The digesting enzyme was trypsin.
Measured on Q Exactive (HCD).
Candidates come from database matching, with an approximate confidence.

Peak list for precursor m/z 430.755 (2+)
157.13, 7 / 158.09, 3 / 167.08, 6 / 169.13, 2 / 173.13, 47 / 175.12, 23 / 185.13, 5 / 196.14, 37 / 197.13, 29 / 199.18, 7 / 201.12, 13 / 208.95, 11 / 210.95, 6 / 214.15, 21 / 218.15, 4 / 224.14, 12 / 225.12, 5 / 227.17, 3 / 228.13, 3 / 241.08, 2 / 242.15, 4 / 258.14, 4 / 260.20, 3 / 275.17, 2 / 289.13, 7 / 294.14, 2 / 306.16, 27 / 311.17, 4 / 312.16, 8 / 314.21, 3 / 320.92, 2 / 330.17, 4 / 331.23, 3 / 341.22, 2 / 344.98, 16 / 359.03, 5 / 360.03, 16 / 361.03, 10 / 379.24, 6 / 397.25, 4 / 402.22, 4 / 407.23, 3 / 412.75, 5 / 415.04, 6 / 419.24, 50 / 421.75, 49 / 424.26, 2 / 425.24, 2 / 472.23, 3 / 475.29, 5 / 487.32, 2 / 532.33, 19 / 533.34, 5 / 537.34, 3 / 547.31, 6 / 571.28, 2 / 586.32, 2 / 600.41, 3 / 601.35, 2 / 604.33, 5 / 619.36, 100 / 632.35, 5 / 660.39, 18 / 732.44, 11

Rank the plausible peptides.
{"QLSLLMR": 0.99}

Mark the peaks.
{"y(1)-NH3": 158.09, "int(LS-CO)": 173.13, "y(1)": 175.12, "int(LL-CO)": 199.18, "int(LS)": 201.12, "a(2)": 214.15, "b(2)-H2O": 224.14, "b(2)-NH3": 225.12, "int(LL)": 227.17, "b(2)": 242.15, "y(2)-NH3": 289.13, "y(2)": 306.16, "b(3)-H2O": 311.17, "b(3)-NH3": 312.16, "int(LSL)": 314.21, "y(3)-NH3": 402.22, "y(3)": 419.24, "p-H2O++": 421.75, "b(4)-H2O": 424.26, "b(4)-NH3": 425.24, "y(4)": 532.33, "b(5)-H2O": 537.34, "y(5)-H2O": 601.35, "y(5)": 619.36, "y(6)": 732.44}

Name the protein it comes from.
ATP synthase subunit alpha (atpA, O66907), residues 273 to 279.

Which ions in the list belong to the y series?
y1, y2, y3, y4, y5 and y6.

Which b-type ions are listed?
b2.

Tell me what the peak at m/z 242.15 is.
m/z 242.15 corresponds to b(2), i.e. the first 2 residues (QL), charge 1+.